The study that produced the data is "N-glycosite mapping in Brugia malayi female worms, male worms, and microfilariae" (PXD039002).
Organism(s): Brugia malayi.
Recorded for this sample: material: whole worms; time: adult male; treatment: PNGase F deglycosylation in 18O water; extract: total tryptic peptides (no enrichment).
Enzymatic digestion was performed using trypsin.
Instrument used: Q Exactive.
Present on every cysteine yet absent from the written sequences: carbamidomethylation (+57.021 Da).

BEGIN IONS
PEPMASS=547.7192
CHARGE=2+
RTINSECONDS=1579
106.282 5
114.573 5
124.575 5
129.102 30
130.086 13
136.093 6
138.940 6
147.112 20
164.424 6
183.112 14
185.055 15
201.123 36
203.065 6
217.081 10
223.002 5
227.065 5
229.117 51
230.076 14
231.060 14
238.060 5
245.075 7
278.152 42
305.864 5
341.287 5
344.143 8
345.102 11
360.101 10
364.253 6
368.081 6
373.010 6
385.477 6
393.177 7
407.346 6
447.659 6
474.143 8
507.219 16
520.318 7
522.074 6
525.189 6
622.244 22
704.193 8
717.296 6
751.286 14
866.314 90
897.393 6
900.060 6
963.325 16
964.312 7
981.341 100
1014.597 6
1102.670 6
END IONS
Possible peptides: {"IDDEDNDMK": "99%"}
Chemical formula: C42H67N11O21S
Theoretical neutral mass: 1093.4234 Da
Bonds covered: 8 of 8
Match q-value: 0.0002
Neutral mass: 1093.424 Da
Peak assignments: 129.102 -> y1-18; 130.086 -> y1-17; 147.112 -> y1; 201.123 -> a2; 203.065 -> internal DD-28; 217.081 -> internal DE-28; 227.065 -> internal DE-18; 229.117 -> b2; 230.076 -> internal DN; 231.060 -> internal DD; 245.075 -> internal DE; 278.152 -> y2; 344.143 -> b3; 345.102 -> internal DND; 360.101 -> internal DDE; 393.177 -> y3; 474.143 -> internal DEDN; 507.219 -> y4; 622.244 -> y5; 751.286 -> y6; 866.314 -> y7; 963.325 -> y8-18; 964.312 -> y8-17; 981.341 -> y8